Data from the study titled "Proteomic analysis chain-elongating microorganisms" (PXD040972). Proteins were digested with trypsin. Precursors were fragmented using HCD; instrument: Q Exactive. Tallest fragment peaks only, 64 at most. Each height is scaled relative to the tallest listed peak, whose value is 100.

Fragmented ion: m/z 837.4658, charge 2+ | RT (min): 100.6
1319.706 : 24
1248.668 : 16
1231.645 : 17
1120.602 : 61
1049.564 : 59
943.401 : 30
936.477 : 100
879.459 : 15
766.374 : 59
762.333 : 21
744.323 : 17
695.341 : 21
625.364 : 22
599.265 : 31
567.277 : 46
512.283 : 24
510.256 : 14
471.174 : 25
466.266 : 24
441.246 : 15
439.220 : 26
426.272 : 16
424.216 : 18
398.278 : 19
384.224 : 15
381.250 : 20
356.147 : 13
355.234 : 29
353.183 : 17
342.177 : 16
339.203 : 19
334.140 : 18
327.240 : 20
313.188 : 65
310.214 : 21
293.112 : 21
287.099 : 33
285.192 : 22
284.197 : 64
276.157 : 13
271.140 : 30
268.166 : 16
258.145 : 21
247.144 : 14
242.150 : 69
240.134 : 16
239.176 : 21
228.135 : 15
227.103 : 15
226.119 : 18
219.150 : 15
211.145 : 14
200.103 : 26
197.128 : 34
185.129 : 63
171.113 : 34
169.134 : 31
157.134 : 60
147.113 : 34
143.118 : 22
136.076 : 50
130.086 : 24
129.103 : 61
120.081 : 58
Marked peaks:
- y1-H2O, 129.10
- y1-NH3, 130.09
- imm. Y, 136.08
- a2, 143.12
- y1, 147.11
- int(IA-CO), 157.13
- b2, 171.11
- int(IA), 185.13
- int(AQ), 200.10
- int(GIA), 242.15
- y2-H2O, 258.15
- int(AAQ), 271.14
- y2, 276.16
- b3, 284.20
- int(YE), 293.11
- int(QAL), 313.19
- a4, 327.24
- int(AAQA), 342.18
- b4, 355.23
- int(IAAQ), 384.22
- a5, 398.28
- b5, 426.27
- y3, 439.22
- y4, 510.26
- y5, 567.28
- b7, 625.36
- y6, 695.34
- y7, 766.37
- y8, 879.46
- y9, 936.48
- y10, 1049.56
- y11, 1120.60
- y12, 1248.67
- y13, 1319.71
Plausible peptides:
- IGIAAQALGIAQGAYEK	99%
PTMs: none; Elemental formula: C75H124N20O23; Share of listed intensity explained: 66%; Bond coverage: 15 of 16; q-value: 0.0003; Precursor neutral mass: 1672.917 Da